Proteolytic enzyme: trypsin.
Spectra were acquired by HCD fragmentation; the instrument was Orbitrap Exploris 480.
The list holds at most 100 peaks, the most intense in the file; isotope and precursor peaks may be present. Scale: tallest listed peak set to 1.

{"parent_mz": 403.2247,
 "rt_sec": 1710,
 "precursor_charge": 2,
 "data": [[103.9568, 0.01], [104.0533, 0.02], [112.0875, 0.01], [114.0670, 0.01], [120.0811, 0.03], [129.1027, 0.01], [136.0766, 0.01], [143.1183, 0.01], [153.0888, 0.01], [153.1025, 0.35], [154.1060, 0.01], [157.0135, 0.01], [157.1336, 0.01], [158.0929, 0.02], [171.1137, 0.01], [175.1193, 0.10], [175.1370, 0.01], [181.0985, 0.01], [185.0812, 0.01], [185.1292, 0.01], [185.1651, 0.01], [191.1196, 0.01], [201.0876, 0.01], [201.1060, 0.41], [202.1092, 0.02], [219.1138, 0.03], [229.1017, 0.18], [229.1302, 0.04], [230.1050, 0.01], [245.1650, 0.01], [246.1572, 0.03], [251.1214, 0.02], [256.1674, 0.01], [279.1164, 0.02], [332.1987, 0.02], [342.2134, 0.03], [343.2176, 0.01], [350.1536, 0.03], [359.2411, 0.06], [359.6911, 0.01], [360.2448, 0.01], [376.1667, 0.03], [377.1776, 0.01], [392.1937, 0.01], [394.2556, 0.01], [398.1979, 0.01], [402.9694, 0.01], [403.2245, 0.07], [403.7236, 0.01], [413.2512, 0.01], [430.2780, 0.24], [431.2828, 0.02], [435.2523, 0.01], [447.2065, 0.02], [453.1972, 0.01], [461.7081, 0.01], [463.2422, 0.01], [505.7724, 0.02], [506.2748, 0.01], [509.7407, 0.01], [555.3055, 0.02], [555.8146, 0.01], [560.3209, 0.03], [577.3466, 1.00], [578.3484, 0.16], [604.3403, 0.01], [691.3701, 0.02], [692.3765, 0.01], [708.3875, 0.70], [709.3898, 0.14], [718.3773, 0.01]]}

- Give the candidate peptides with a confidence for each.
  {"PMFAIAR": "99%"}

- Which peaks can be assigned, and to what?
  {"104.05": "imm M", "112.09": "imm R-NH3", "120.08": "imm F", "157.13": "int AI-CO", "158.09": "y1-NH3+", "175.12": "y1+", "185.13": "int AI", "191.12": "int FA-CO", "201.11": "a2+", "202.11": "a2+ M+1", "219.11": "int FA", "229.10": "b2+", "229.13": "y2-NH3+", "230.11": "b2+ M+1", "246.16": "y2+", "251.12": "int MF-CO", "256.17": "int AIA", "279.12": "int MF", "332.20": "int FAI", "342.21": "y3-NH3+", "343.22": "y3-NH3+ M+1", "350.15": "int MFA", "359.24": "y3+", "360.24": "y3+ M+1", "376.17": "b3+", "403.22": "prec++", "403.72": "prec++ M+1", "413.25": "y4-NH3+", "430.28": "y4+", "431.28": "y4+ M+1", "447.21": "b4+", "560.32": "y5-NH3+", "577.35": "y5+", "578.35": "y5+ M+1", "708.39": "y6+", "709.39": "y6+ M+1"}